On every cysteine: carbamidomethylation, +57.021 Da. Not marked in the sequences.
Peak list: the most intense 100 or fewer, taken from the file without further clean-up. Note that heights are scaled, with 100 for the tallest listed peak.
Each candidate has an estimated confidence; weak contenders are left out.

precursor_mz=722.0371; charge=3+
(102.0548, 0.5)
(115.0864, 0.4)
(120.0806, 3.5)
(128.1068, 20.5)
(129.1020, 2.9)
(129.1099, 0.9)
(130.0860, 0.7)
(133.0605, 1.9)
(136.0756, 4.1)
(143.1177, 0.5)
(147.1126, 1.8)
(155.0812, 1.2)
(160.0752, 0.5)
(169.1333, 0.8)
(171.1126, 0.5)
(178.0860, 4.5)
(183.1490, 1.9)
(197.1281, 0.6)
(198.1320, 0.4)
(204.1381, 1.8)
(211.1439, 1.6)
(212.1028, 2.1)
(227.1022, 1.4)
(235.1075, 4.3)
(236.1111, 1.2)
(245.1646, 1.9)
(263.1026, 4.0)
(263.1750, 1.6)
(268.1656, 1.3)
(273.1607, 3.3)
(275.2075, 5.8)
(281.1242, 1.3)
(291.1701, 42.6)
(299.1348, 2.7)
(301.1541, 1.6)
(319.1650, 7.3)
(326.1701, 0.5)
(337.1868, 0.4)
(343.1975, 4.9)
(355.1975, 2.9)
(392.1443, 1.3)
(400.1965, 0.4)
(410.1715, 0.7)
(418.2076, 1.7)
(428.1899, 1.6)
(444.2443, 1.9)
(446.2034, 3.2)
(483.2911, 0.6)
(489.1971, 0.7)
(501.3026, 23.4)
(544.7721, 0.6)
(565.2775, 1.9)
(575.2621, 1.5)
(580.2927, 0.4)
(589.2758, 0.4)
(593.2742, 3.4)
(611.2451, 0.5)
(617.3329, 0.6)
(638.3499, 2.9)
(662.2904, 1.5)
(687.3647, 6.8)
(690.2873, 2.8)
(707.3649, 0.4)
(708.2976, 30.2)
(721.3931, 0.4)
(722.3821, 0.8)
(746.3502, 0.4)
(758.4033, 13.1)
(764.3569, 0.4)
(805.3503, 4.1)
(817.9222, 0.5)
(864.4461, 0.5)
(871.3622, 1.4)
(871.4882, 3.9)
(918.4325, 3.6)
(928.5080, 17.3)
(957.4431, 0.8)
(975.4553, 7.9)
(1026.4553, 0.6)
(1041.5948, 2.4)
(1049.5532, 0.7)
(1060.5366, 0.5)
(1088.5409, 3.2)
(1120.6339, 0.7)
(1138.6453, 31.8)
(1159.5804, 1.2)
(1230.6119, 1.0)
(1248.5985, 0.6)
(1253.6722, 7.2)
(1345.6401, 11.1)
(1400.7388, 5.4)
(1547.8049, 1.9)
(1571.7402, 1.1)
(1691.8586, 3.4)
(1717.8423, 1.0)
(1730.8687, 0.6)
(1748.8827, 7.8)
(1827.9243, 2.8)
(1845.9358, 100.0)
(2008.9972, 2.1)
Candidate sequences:
  [Acetyl]-LYPGGSFFDPLGLAADPEKK: more likely than not, 75%
Fragment ions: immonium E = 102.0548, immonium F = 120.0806, a1 = 128.1068, y1-H2O = 129.1020, a1 M+1 = 129.1099, y1-NH3 = 130.0860, immonium Y = 136.0756, int. LG-CO = 143.1177, y1 = 147.1126, int. PG = 155.0812, int. LG = 171.1126, int. PL-CO = 183.1490, int. PL = 211.1439, int. PGG = 212.1028, int. PE = 227.1022, int. SF = 235.1075, int. SF M+1 = 236.1111, int. FD = 263.1026, int. PLG = 268.1656, y2 = 275.2075, a2 = 291.1701, int. PGGS = 299.1348, b2-H2O = 301.1541, b2 = 319.1650, int. DPL = 326.1701, int. PEK-H2O = 337.1868, int. PEK = 355.1975, int. FFD = 410.1715, int. PGGSF = 446.2034, y4-H2O = 483.2911, y4 = 501.3026, int. PGGSFF = 593.2742, y6 = 687.3647, b7-H2O = 746.3502, y7 = 758.4033, b7 = 764.3569, y15++ = 817.9222, y8 = 871.4882, y9 = 928.5080, b9 = 1026.4553, y10 = 1041.5948, y11-H2O = 1120.6339, y11 = 1138.6453, y12 = 1253.6722, y13 = 1400.7388, y14 = 1547.8049, y16 = 1691.8586, y17-H2O = 1730.8687, y17 = 1748.8827, y18-H2O = 1827.9243, y18 = 1845.9358, y19 = 2008.9972

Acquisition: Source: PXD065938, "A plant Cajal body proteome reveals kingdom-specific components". Species of origin: Nicotiana benthamiana. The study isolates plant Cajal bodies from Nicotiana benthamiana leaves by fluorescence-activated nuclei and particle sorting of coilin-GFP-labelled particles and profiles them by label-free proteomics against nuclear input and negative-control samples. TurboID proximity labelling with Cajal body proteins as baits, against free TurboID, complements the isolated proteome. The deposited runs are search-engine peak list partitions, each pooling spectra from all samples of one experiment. Conditions of this sample: material: leaf nuclear fractions and isolated Cajal bodies; extract: fluorescence-activated sorted nuclei and particles, crosslink reversed; method: label-free, Orbitrap Exploris 480, top20 HCD; pooled peak list. The digest was prepared with trypsin. The peak lists were processed by MaxQuant, which moves fragments of known charge to their 1+ m/z.